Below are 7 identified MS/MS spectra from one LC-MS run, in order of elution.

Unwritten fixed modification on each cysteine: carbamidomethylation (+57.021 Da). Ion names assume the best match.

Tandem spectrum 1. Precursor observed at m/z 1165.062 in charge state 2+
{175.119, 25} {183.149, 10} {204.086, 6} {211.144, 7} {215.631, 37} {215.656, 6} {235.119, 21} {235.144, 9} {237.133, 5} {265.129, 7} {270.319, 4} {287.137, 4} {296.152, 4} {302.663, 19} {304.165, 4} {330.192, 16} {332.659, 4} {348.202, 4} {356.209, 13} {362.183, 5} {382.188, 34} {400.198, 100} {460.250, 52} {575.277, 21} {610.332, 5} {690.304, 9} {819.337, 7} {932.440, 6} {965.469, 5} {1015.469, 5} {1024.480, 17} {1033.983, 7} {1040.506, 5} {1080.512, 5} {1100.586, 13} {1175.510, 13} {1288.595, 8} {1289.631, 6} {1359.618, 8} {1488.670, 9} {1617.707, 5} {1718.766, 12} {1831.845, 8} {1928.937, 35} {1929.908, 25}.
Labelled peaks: 175.119 y1 +R, 304.165 y2 +E, 460.250 y4 +GV, 575.277 y5 +D, 690.304 y6 +D, 819.337 y7 +E, 932.440 y8 +I, 1175.510 y10 +NE, 1288.595 y11 +I, 1359.618 y12 +A, 1488.670 y13 +E, 1617.707 y14 +E, 1718.766 y15 +T, 1831.845 y16 +L, 1928.937 y17 +P, 400.198 b3 +YVH, 610.332 b5 +PL, 1040.506 b9, 287.137 y2-NH3, 1024.480 y18-H2O(2+), 382.188 b3-H2O, 235.144 a2, 183.149 int(PL-CO), 211.144 int(PL), 235.119 int(HP), 237.133 int(VH), 348.202 int(HPL)
Proposed peptide: YVHPLTEEAINEIEDDGVER via the M+1 peak
Chance of being right: 0.90
Formula: C100H154N26O38; Theoretical neutral mass: 2327.0917 Da; Intensity explained: 70%; Source protein: Ferrochelatase (EmuJ_000129100, A0A087VZ64); Location: 65-84; Order not fixed by the main ion series: Y1-H3, N11-E12, G17-V18

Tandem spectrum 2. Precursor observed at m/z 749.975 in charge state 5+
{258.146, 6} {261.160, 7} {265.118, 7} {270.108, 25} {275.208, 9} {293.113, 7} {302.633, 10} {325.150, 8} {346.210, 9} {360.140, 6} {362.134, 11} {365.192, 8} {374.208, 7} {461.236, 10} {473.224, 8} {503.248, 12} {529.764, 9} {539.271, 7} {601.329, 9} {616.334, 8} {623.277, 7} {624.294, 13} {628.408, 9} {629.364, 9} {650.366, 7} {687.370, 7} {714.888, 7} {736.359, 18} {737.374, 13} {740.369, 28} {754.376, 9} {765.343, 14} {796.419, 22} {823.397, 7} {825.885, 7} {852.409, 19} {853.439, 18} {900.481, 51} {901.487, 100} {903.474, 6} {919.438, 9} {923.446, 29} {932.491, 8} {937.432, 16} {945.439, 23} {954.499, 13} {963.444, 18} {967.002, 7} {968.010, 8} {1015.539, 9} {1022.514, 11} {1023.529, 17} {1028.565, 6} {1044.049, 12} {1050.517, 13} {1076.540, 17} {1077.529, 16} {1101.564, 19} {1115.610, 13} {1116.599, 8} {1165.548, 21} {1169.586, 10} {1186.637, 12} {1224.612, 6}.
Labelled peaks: 275.208 y2 +KK, 629.364 y5 +PQE, 900.481 y8 +PSS, 1028.565 y9 +K, 1115.610 y10 +S, 1186.637 y11 +A, 650.366 y12(2+) +L, 714.888 y13(2+) +E, 796.419 y14(2+) +Y, 901.487 y16(2+) +PL, 601.329 y16(3+), 967.002 y17(2+) +M, 1015.539 y18(2+) +P, 1044.049 y19(2+) +G, 1101.564 y20(2+) +D, 623.277 b6, 736.359 b7 +I, 823.397 b8 +S, 937.432 b9 +N, 1050.517 b10 +I, 1165.548 b11 +D, 258.146 y4-NH3(2+), 919.438 b9-H2O, 963.444 b18-NH3(2+), 265.118 int(YT), 270.108 int(DGP), 293.113 int(YE), 374.208 int(PLY), 503.248 int(PLYE), 616.334 int(PLYEL), 687.370 int(PLYELA)
Proposed peptide: GDAEIHISNIDYTIDGPMPLYELASKPSSPQEKK via the M+2 peak
Chance of being right: 0.99
Formula: C165H259N41O56S; Theoretical neutral mass: 3742.8400 Da; Intensity explained: 55%; Source protein: Acetyl coenzyme A hydrolase transferase (EmuJ_001087900, A0A068YM40); Location: 196-229; Order not fixed by the main ion series: G1-H6, Y12-I14, P19-L20, P27-S29, P30-E32

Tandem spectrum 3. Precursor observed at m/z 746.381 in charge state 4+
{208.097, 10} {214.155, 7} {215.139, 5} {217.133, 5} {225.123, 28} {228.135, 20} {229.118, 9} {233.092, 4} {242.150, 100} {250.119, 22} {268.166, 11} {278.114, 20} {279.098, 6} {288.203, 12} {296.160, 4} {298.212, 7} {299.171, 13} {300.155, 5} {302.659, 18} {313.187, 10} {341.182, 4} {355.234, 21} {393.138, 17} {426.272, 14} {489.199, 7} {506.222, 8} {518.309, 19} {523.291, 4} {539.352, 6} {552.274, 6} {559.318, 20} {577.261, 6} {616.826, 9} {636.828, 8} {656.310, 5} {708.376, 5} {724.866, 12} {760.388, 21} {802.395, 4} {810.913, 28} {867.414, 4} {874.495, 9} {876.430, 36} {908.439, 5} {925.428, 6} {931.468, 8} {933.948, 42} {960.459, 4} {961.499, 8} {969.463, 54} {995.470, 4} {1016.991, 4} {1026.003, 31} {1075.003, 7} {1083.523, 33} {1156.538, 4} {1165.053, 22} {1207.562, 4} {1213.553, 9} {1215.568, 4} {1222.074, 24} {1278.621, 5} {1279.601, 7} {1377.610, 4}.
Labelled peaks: 518.309 y4, 874.495 y7 +PMK, 559.318 y9(2+) +RS, 616.826 y10(2+) +D, 724.866 y12(2+) +SE, 760.388 y13(2+) +A, 810.913 y14(2+) +T, 876.430 y15(2+) +M, 933.948 y16(2+) +D, 969.463 y17(2+) +A, 1026.003 y18(2+) +L, 1083.523 y19(2+) +D, 1165.053 y20(2+) +Y, 1222.074 y21(2+) +N, 1278.621 y22(2+) +I, 242.150 b2 +LQ, 355.234 b3 +L, 426.272 b4 +A, 539.352 b5 +I, 802.395 y14-NH3(2+), 867.414 y15-H2O(2+), 925.428 y16-NH3(2+), 960.459 y17-H2O(2+), 1016.991 y18-H2O(2+), 1075.003 y19-NH3(2+), 1156.538 y20-NH3(2+), 1213.553 y21-NH3(2+), 225.123 b2-NH3, 214.155 a2, 228.135 int(IN), 229.118 int(DL), 250.119 int(NY-CO), 278.114 int(NY), 279.098 int(YD), 298.212 int(LAI), 299.171 int(AIN), 300.155 int(DLA), 313.187 int(QLA), 393.138 int(NYD), 506.222 int(INYD)
Proposed peptide: LQLAINYDLADMTASEDRSPMKPVFR via the M+1 peak
Chance of being right: 0.99
Formula: C130H209N35O41S2; Theoretical neutral mass: 2980.4787 Da; Intensity explained: 82%; Source protein: Non lysosomal glucosylceramidase (EmuJ_000876700, A0A068YFZ6); Location: 619-644; Order not fixed by the main ion series: L1-Q2, S15-E16, R18-S19, P20-K22, P23-R26

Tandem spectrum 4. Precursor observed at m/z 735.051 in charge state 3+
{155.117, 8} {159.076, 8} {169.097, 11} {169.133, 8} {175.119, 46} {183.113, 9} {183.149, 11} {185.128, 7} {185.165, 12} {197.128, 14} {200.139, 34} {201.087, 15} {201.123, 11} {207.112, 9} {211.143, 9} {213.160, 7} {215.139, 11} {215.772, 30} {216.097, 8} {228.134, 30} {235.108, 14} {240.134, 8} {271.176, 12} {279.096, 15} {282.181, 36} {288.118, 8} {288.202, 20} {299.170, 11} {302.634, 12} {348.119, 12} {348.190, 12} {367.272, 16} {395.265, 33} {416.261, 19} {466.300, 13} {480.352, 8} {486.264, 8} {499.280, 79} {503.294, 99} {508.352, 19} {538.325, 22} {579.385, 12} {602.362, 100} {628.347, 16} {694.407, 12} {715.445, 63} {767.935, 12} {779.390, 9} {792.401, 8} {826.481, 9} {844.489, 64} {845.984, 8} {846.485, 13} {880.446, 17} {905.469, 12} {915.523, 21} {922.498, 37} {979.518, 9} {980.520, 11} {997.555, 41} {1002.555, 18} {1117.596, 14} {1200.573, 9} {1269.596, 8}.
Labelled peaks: 175.119 y1 +R, 288.202 y2 +L, 416.261 y3 +Q, 503.294 y4 +S, 602.362 y5 +V, 715.445 y6 +L, 844.489 y7 +E, 915.523 y8 +A, 1002.555 y9 +S, 1117.596 y10 +D, 211.143 b2 +LP, 282.181 b3 +A, 395.265 b4 +I, 508.352 b5 +I, 579.385 b6 +A, 694.407 b7 +D, 922.498 b10 +NGG, 271.176 y2-NH3, 486.264 y4-NH3, 826.481 y7-H2O, 905.469 b10-NH3, 1269.596 b13-H2O, 183.149 a2, 367.272 a4, 480.352 a5, 159.076 int(SA), 169.097 int(PA), 185.128 int(AI), 185.165 int(LV-CO), 201.087 int(AE), 213.160 int(LV), 216.097 int(SQ), 279.096 int(YD), 288.118 int(SAE), 466.300 int(PAIIA)
Proposed peptide: LPAIIADNGGYDSAELVSQLR via the M+1 peak
Chance of being right: 0.95
Formula: C96H156N26O33; Theoretical neutral mass: 2201.1328 Da; Intensity explained: 62%; Source protein: T-complex protein 1 subunit beta (EmuJ_000702700, A0A068Y3Z8); Location: 527-547; Order not fixed by the main ion series: L1-P2, N8-G10

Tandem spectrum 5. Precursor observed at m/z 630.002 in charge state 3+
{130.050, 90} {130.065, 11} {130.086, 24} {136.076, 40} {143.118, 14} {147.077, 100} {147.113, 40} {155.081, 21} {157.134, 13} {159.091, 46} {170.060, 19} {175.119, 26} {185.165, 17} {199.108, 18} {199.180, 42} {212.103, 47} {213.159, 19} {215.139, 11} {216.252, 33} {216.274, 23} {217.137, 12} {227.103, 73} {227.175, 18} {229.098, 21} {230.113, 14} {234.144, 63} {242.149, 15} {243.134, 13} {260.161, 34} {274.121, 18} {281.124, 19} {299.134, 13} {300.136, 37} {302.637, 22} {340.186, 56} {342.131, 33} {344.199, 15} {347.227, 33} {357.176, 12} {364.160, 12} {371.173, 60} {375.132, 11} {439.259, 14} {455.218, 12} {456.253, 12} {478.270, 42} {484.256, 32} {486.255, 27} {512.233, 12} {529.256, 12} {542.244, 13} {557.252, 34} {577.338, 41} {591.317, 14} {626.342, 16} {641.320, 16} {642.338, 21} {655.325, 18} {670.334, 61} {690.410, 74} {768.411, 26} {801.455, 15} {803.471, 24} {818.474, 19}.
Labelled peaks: 147.113 y1 +K, 234.144 y2 +S, 347.227 y3 +L, 478.270 y4 +M, 577.338 y5 +V, 690.410 y6 +L, 818.474 y7 +Q, 557.252 b5, 670.334 b6 +I, 130.086 y1-NH3, 801.455 y7-NH3, 529.256 a5, 642.338 a6, 212.103 int(PGG), 274.121 int(MAA), 299.134 int(PGGS), 300.136 int(PMA), 344.199 int(LVM), 371.173 int(PMAA), 484.256 int(PMAAI), 159.091 immonium W
Proposed peptide: WPMAAIPGGSTQLVMLSK via the M+1 peak
Chance of being right: 0.99
Formula: C85H139N21O23S2; Theoretical neutral mass: 1885.9794 Da; Intensity explained: 41%; Source protein: Microtubule associated protein 1S (EmuJ_000346700, A0A068XZZ3); Location: 178-195; Order not fixed by the main ion series: W1-A5, P7-T11

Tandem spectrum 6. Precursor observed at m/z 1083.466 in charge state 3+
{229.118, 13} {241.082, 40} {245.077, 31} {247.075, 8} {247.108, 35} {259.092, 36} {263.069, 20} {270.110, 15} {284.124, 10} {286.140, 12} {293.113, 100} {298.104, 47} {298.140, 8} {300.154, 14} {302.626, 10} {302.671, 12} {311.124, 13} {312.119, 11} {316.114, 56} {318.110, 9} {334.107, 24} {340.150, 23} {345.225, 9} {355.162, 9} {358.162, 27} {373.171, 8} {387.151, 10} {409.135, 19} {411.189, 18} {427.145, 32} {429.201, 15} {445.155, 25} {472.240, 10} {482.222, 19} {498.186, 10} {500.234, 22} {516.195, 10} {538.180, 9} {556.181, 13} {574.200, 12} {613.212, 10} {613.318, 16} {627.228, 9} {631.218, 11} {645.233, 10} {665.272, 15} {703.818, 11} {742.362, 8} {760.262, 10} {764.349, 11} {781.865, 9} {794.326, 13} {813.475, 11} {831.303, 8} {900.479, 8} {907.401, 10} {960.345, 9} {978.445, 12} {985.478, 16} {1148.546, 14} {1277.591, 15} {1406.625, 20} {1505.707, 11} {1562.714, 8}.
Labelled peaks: 311.124 y2 +EY, 245.077 b2 +ED, 358.162 b3 +L, 429.201 b4 +A, 500.234 b5 +A, 613.318 b6 +L, 742.362 b7 +E, 985.478 b9 +KD, 1148.546 b10 +Y, 1277.591 b11 +E, 1406.625 b12 +E, 703.818 b12(2+), 1505.707 b13 +V, 1562.714 b14 +G, 781.865 b14(2+), 293.113 y2-H2O, 340.150 b3-H2O, 411.189 b4-H2O, 482.222 b5-H2O, 472.240 a5, 286.140 int(EVG), 298.104 int(EGE-H2O), 300.154 int(DLA), 316.114 int(EGE), 355.162 int(EKD-H2O), 373.171 int(EKD), 387.151 int(EAEG), 445.155 int(EGEE)
Proposed peptide: EDLAALEKDYEEVGIDSVEAEGEEEGEEY via the M+2 peak
Chance of being right: 0.90
Formula: C137H204N30O61; Theoretical neutral mass: 3245.3783 Da; Intensity explained: 54%; Source protein: Tubulin alpha chain (EmuJ_000886400, A0A068YD59); Location: 482-510; Order not fixed by the main ion series: E1-D2, K8-D9, I15-E27, E28-Y29

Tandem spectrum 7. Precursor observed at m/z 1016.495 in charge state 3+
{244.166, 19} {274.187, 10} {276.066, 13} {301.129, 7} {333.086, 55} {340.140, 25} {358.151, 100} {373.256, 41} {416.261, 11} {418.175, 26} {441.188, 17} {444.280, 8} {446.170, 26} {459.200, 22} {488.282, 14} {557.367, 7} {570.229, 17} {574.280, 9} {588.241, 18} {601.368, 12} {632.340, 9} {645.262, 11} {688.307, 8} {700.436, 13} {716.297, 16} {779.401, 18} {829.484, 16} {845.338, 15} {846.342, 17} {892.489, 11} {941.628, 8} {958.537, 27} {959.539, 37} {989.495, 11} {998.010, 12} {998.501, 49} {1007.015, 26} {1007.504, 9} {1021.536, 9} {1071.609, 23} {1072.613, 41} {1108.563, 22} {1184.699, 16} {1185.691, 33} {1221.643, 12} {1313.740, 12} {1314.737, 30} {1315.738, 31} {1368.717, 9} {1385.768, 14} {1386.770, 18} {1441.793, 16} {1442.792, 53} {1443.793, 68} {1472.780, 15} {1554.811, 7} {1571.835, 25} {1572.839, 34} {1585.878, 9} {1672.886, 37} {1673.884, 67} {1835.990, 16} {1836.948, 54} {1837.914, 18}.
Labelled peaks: 416.261 y3 +LQR, 632.340 y5 +TD, 779.401 y6 +F, 892.489 y7 +I, 1021.536 y8 +E, 1108.563 y9 +S, 1221.643 y10 +L, 1368.717 y11 +F, 574.280 b5
Proposed peptide: TTNKEPAETALDDQYFLSEIFTDLQR via the M+2 peak
Chance of being right: 0.85
Other possibilities: other (0.15)
Formula: C134H205N33O48; Theoretical neutral mass: 3044.4615 Da; Intensity explained: 8%; Source protein: Dynein light intermediate chain (EmuJ_000071800, A0A087VXH1); Location: 416-441; Order not fixed by the main ion series: T1-E5, P6-Y15, T22-D23, L24-R26

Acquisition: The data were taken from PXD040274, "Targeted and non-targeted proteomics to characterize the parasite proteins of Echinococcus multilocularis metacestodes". Sample species: Echinococcus multilocularis. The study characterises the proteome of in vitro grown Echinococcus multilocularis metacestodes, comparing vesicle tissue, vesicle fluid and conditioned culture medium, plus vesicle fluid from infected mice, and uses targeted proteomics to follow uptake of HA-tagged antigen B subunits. Experimental condition: material: metacestode vesicle tissue; method: nanoLC C18, Q Exactive, data-dependent label-free. Digest: trypsin. Fragmentation mode: HCD.